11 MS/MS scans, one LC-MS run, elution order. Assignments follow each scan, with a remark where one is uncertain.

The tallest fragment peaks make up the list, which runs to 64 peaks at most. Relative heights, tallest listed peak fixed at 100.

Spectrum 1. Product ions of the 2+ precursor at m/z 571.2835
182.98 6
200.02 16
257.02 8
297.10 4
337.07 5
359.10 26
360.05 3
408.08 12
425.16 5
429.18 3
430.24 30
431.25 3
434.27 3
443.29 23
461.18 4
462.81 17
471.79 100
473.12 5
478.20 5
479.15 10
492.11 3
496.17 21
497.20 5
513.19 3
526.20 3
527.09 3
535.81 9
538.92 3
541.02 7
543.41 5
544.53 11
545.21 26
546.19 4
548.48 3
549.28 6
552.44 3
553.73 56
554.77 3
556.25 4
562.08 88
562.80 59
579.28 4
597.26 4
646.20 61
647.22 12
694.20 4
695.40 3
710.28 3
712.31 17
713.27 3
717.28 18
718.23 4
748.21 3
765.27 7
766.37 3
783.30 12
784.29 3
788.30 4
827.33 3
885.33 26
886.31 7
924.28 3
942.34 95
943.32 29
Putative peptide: AQGPAATDAPSR (very strong)
Modifications: none; Elemental formula: C46H76N16O18; Calculated monoisotopic mass: 1140.5523 Da; Bonds covered: 9 of 11; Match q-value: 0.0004; Precursor neutral mass: 1140.552 Da
Peak labels: 182.98 b2-NH3, 200.02 b2, 257.02 b3, 337.07 b4-NH3, 359.10 y3, 360.05 y3 iso1, 408.08 b5-NH3, 425.16 b5, 430.24 y4, 431.25 y4 iso1, 443.29 y9^2, 462.81 y10-H2O^2, 471.79 y10^2, 478.20 b6-H2O, 479.15 b6-NH3, 496.17 b6, 497.20 b6 iso1, 535.81 y11^2, 545.21 y5, 546.19 y5 iso1, 562.08 parent-H2O^2, 579.28 b7-H2O, 597.26 b7, 646.20 y6, 647.22 y6 iso1, 694.20 b8-H2O, 712.31 b8, 713.27 b8 iso1, 717.28 y7, 718.23 y7 iso1, 765.27 b9-H2O, 783.30 b9, 784.29 b9 iso1, 788.30 y8, 885.33 y9, 886.31 y9 iso1, 924.28 y10-H2O, 942.34 y10, 943.32 y10 iso1

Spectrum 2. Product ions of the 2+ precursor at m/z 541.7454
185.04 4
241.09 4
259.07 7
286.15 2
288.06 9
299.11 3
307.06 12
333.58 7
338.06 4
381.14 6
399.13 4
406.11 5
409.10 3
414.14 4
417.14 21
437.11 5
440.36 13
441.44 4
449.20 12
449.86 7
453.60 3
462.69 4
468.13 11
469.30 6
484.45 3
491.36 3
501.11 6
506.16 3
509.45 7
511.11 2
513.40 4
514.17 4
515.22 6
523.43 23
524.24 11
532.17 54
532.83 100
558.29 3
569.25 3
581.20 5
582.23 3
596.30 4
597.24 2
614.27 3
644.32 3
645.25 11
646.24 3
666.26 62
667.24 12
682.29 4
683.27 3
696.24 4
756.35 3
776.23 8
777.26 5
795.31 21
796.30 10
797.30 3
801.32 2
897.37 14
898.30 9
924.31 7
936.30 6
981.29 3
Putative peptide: TGEEPYVC(+57.02)K (very strong)
Modifications: carbamidomethylation on C8; Elemental formula: C46H71N11O17S; Calculated monoisotopic mass: 1081.4750 Da; Bonds covered: 8 of 8; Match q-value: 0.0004; Precursor neutral mass: 1081.476 Da
Peak labels: 288.06 b3, 307.06 y2, 333.58 y5^2, 399.13 b4-H2O, 406.11 y3, 417.14 b4, 462.69 y7^2, 514.17 b5, 532.83 parent-H2O^2, 569.25 y4, 666.26 y5, 667.24 y5 iso1, 776.23 b7, 795.31 y6, 796.30 y6 iso1, 924.31 y7, 936.30 b8, 981.29 y8

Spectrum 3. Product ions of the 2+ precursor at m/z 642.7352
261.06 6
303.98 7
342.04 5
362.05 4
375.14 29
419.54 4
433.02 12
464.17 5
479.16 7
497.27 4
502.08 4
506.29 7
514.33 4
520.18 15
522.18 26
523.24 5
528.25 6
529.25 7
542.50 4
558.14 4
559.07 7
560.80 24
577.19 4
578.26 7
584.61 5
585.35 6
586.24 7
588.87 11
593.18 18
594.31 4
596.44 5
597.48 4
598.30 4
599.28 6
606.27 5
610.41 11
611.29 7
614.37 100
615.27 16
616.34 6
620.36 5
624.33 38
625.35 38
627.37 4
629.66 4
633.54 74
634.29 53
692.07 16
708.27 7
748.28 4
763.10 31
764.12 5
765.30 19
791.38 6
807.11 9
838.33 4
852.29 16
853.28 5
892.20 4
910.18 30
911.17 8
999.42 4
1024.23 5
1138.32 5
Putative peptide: C(+39.99)C(+57.02)ESGDAFNNK (strong)
Modifications: cyclised carbamidomethylation on C1 and carbamidomethylation on C2; Calculated monoisotopic mass: 1283.4547 Da; Bonds covered: 9 of 10; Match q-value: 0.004; Precursor neutral mass: 1283.456 Da
Peak labels: 261.06 y2, 303.98 b2, 375.14 y3, 433.02 b3, 502.08 b4-H2O, 520.18 b4, 522.18 y4, 523.24 y4 iso1, 559.07 b5-H2O, 577.19 b5, 593.18 y5, 594.31 y5 iso1, 633.54 parent-H2O^2, 692.07 b6, 708.27 y6, 748.28 y7-NH3, 763.10 b7, 764.12 b7 iso1, 765.30 y7, 852.29 y8, 853.28 y8 iso1, 892.20 b8-H2O, 910.18 b8, 911.17 b8 iso1, 1024.23 b9, 1138.32 b10

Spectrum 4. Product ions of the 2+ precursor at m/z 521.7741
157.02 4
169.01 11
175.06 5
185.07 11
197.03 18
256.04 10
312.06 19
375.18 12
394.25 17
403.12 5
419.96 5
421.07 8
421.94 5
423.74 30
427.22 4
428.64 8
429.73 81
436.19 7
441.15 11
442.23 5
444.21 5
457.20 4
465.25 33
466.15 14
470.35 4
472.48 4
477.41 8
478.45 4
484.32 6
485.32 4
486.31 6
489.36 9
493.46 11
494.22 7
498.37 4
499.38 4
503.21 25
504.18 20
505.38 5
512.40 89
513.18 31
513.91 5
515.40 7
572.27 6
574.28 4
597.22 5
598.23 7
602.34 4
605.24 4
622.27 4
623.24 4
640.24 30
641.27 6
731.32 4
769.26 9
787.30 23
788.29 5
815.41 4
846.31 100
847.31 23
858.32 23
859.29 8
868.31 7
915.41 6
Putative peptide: LAAFQAEHR (very strong)
Modifications: none; Elemental formula: C46H71N15O13; Calculated monoisotopic mass: 1041.5356 Da; Bonds covered: 7 of 8; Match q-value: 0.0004; Precursor neutral mass: 1041.534 Da
Peak labels: 175.06 y1, 185.07 b2, 256.04 b3, 312.06 y2, 375.18 a4, 394.25 y6^2, 403.12 b4, 429.73 y7^2, 441.15 y3, 465.25 y8^2, 503.21 a5, 574.28 a6, 602.34 b6, 622.27 y5-H2O, 640.24 y5, 641.27 y5 iso1, 731.32 b7, 769.26 y6-H2O, 787.30 y6, 788.29 y6 iso1, 858.32 y7, 859.29 y7 iso1, 868.31 b8

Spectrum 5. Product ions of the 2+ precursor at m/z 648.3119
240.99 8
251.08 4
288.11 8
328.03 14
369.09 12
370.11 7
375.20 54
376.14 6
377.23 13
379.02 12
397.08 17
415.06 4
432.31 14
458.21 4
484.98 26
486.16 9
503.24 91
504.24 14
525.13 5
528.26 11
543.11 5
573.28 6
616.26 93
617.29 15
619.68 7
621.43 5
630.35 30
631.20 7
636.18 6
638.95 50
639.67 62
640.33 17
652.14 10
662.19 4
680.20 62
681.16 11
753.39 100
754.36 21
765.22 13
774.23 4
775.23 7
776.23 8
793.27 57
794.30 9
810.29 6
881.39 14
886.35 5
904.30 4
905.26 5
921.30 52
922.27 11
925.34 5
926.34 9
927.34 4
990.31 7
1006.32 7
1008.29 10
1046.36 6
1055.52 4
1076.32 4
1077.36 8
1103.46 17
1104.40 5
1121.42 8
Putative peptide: C(+39.99)PSSQHLQSLR (moderate)
Precursor neutral mass: 1294.609 Da
Peak labels: 240.99 b2, 288.11 y2, 328.03 b3, 375.20 y3, 376.14 y3 iso1, 377.23 y6^2, 397.08 b4-H2O, 415.06 b4, 432.31 y7-H2O^2, 484.98 y8^2, 503.24 y4, 504.24 y4 iso1, 525.13 b5-H2O, 528.26 y9^2, 543.11 b5, 616.26 y5, 617.29 y5 iso1, 639.67 parent-H2O^2, 662.19 b6-H2O, 680.20 b6, 681.16 b6 iso1, 753.39 y6, 754.36 y6 iso1, 775.23 b7-H2O, 776.23 b7-NH3, 793.27 b7, 794.30 b7 iso1, 881.39 y7, 904.30 b8-NH3, 921.30 b8, 922.27 b8 iso1, 990.31 b9-H2O, 1008.29 b9, 1055.52 y9, 1103.46 b10-H2O, 1121.42 b10

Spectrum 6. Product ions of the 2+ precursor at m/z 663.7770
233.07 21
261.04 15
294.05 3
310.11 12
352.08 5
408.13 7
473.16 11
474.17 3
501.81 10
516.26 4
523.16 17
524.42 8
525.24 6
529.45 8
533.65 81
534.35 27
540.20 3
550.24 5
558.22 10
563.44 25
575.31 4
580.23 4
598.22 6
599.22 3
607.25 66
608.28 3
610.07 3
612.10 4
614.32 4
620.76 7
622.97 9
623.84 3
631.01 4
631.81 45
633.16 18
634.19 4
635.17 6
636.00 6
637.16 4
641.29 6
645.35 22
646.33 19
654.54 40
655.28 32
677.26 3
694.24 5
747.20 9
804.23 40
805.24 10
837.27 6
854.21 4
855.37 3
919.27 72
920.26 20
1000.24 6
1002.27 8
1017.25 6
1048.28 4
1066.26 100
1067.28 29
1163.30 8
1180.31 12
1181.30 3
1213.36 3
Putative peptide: LFM(+15.99)DGNC(+57.02)YYK (very strong)
Modifications: oxidation on M3 and carbamidomethylation on C7; Elemental formula: C59H83N13O18S2; Calculated monoisotopic mass: 1325.5420 Da; Bonds covered: 9 of 9; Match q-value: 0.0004; Precursor neutral mass: 1325.539 Da
Peak labels: 233.07 a2, 261.04 b2, 310.11 y2, 408.13 b3, 473.16 y3, 474.17 y3 iso1, 523.16 b4, 533.65 y8^2, 580.23 b5, 607.25 y9^2, 633.16 y4, 634.19 y4 iso1, 654.54 parent-H2O^2, 677.26 b6-NH3, 694.24 b6, 747.20 y5, 804.23 y6, 805.24 y6 iso1, 837.27 b7-NH3, 854.21 b7, 919.27 y7, 920.26 y7 iso1, 1000.24 b8-NH3, 1017.25 b8, 1048.28 y8-H2O, 1066.26 y8, 1067.28 y8 iso1, 1163.30 b9-NH3, 1180.31 b9, 1181.30 b9 iso1, 1213.36 y9

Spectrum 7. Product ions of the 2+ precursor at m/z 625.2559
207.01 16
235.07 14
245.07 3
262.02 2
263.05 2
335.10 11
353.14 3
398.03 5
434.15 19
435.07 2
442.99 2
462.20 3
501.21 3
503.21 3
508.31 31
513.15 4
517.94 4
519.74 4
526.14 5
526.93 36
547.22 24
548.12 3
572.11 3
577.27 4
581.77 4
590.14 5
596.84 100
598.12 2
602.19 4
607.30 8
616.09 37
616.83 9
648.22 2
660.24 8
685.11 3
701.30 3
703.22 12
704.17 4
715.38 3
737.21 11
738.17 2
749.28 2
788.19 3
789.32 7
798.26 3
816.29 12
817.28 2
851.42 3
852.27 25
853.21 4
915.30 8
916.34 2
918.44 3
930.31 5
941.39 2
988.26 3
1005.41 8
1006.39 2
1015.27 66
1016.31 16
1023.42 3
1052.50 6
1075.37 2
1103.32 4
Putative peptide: SFYDC(+57.02)DSLDK (very strong)
Modifications: carbamidomethylation on C5; Elemental formula: C53H76N12O21S; Calculated monoisotopic mass: 1248.4969 Da; Bonds covered: 8 of 9; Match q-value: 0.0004; Precursor neutral mass: 1248.497 Da
Peak labels: 207.01 a2, 235.07 b2, 245.07 y2-NH3, 262.02 y2, 398.03 b3, 462.20 y4, 508.31 y8^2, 513.15 b4, 577.27 y5, 581.77 y9^2, 616.09 parent-H2O^2, 737.21 y6, 738.17 y6 iso1, 788.19 b6, 852.27 y7, 853.21 y7 iso1, 988.26 b8, 1015.27 y8, 1016.31 y8 iso1, 1103.32 b9

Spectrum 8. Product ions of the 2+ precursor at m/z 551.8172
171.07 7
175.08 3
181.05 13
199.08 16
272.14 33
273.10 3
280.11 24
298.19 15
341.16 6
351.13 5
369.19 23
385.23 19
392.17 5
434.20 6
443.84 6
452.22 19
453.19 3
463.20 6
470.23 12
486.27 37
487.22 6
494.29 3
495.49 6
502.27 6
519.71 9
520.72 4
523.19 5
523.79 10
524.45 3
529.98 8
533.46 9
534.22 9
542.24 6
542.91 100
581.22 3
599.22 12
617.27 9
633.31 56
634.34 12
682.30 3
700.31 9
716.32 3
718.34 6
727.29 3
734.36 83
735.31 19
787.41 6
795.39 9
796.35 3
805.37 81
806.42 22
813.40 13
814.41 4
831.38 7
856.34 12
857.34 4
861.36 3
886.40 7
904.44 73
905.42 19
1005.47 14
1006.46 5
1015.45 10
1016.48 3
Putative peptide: PTVATFTIPR (very strong)
Modifications: none; Elemental formula: C51H83N13O14; Calculated monoisotopic mass: 1101.6182 Da; Bonds covered: 9 of 9; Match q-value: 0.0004; Precursor neutral mass: 1101.620 Da
Peak labels: 171.07 a2, 175.08 y1, 181.05 b2-H2O, 199.08 b2, 272.14 y2, 280.11 b3-H2O, 298.19 b3, 341.16 a4, 351.13 b4-H2O, 369.19 b4, 385.23 y3, 452.22 b5-H2O, 453.19 b5-H2O iso1, 470.23 b5, 486.27 y4, 487.22 y4 iso1, 542.91 parent-H2O^2, 599.22 b6-H2O, 617.27 b6, 633.31 y5, 634.34 y5 iso1, 700.31 b7-H2O, 716.32 y6-H2O, 718.34 b7, 734.36 y6, 735.31 y6 iso1, 787.41 y7-H2O, 805.37 y7, 806.42 y7 iso1, 813.40 b8-H2O, 814.41 b8-H2O iso1, 831.38 b8, 886.40 y8-H2O, 904.44 y8, 905.42 y8 iso1, 1005.47 y9, 1006.46 y9 iso1

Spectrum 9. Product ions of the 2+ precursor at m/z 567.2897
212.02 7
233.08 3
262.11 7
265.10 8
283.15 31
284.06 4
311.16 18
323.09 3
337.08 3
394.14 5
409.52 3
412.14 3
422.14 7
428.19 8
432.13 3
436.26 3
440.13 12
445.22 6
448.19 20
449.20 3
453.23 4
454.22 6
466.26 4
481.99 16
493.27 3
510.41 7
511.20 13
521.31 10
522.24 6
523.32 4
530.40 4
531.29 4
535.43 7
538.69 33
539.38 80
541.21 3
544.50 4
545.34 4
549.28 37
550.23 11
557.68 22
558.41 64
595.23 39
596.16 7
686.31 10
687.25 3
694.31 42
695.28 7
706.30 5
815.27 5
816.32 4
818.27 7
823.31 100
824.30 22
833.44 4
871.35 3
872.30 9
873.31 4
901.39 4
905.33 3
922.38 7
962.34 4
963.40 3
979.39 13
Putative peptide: GPGVEVFWSR (very strong)
Modifications: none; Elemental formula: C53H76N14O14; Calculated monoisotopic mass: 1132.5665 Da; Bonds covered: 8 of 9; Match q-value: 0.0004; Precursor neutral mass: 1132.565 Da
Peak labels: 212.02 b3, 262.11 y2, 283.15 a4, 311.16 b4, 422.14 b5-H2O, 440.13 b5, 448.19 y3, 449.20 y3 iso1, 511.20 a6, 521.31 b6-H2O, 538.69 y9^2, 558.41 parent-H2O^2, 595.23 y4, 596.16 y4 iso1, 686.31 b7, 687.25 b7 iso1, 694.31 y5, 695.28 y5 iso1, 823.31 y6, 824.30 y6 iso1, 872.30 b8, 873.31 b8 iso1, 922.38 y7, 979.39 y8

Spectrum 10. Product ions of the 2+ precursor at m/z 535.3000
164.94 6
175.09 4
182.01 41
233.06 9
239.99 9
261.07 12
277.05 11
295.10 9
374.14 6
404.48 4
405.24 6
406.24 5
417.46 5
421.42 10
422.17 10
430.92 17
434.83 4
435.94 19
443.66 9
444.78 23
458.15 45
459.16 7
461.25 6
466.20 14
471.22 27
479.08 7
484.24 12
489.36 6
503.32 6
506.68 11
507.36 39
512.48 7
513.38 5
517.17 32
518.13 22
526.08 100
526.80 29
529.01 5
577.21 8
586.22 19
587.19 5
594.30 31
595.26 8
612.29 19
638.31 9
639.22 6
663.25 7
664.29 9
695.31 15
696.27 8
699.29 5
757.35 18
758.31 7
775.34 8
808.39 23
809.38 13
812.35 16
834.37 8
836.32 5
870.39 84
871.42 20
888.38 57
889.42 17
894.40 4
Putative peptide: EKLLQYLY (very strong)
Modifications: none; Elemental formula: C52H80N10O14; Calculated monoisotopic mass: 1068.5855 Da; Bonds covered: 6 of 7; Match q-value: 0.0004; Precursor neutral mass: 1068.585 Da
Peak labels: 164.94 y1-NH3, 182.01 y1, 239.99 b2-H2O, 277.05 y2-H2O, 295.10 y2, 444.78 b7^2, 458.15 y3, 459.16 y3 iso1, 466.20 b4-H2O, 484.24 b4, 526.08 parent-H2O^2, 586.22 y4, 587.19 y4 iso1, 594.30 b5-H2O, 612.29 b5, 699.29 y5, 757.35 b6-H2O, 775.34 b6, 812.35 y6, 870.39 b7-H2O, 888.38 b7, 889.42 b7 iso1

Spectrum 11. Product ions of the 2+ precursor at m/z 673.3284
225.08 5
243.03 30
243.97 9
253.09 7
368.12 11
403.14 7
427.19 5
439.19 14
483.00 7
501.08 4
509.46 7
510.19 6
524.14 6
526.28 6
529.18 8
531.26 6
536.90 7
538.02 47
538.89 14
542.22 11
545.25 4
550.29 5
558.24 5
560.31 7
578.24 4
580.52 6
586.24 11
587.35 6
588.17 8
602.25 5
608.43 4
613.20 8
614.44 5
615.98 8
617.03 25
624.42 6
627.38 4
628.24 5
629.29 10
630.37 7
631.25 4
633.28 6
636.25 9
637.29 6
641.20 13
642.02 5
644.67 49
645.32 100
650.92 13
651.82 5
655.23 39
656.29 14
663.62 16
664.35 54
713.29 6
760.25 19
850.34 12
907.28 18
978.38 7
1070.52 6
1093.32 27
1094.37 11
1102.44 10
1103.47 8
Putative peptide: (+26.02)-ILDAFFDFM(+15.99)GK (moderate)
Precursor neutral mass: 1344.642 Da
Peak labels: 225.08 a2, 253.09 b2, 368.12 b3, 439.19 b4, 558.24 a5, 586.24 b5, 613.20 y5, 664.35 parent-H2O^2, 760.25 y6, 907.28 y7, 978.38 y8, 1093.32 y9, 1094.37 y9 iso1

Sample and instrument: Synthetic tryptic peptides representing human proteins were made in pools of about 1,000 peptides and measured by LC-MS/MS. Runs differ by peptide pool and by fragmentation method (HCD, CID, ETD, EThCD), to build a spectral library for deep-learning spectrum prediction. Experimental condition: run type: standard; material: synthetic tryptic peptide pool. For these measurements the instrument was Orbitrap Fusion ETD and fragmentation was done by CID. Fragment m/z values are accurate only to about 0.5. Material: synthetic peptides.